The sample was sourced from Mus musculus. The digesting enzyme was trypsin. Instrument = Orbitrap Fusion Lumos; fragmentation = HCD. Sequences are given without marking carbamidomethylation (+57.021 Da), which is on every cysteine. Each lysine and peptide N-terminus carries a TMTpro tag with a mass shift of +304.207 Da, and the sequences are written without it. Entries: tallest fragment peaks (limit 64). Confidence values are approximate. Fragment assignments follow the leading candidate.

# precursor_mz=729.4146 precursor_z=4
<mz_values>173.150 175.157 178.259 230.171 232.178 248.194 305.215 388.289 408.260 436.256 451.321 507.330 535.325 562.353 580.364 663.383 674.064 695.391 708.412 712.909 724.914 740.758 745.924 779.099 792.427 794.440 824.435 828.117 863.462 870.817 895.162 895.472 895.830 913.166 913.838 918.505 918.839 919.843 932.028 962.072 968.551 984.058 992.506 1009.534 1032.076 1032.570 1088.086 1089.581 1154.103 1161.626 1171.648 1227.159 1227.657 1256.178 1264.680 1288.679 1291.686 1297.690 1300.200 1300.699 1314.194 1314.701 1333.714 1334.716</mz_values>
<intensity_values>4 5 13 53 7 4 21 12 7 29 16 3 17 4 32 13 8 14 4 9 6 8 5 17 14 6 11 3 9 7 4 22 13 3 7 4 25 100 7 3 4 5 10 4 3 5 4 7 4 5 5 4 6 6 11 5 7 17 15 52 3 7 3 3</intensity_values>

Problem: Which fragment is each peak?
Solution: y1 +K = 451.321, y2 +E = 580.364, y3 +D = 695.391, y4 +E = 824.435, y5 +A = 895.472, y7^2 +YK = 745.924, y8^2 +K = 962.072, y10^3 +AE = 708.412, b1 +M = 436.256, b2 +V = 535.325, b3 +Q = 663.383, b4 +E = 792.427, b5 +A = 863.462, b6 +E = 992.506, b7^2 +K = 712.909, b8^2 +Y = 794.440, b9^3 +K = 674.064, b11^3 +AE = 740.758, b12^3 +D = 779.099, y2-H2O = 562.353, a1 = 408.260, a2 = 507.330, p-H2O^4 = 724.914, intact tag = 305.215

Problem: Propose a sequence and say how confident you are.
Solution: MVQEAEKYKAEDEK
Confidence in the match: firm, 99%

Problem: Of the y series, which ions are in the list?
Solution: y1, y2, y3, y4, y5, y7, y8 and y10.

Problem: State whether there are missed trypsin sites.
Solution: Missed cleavages: 2; C-terminal to K7 and K9.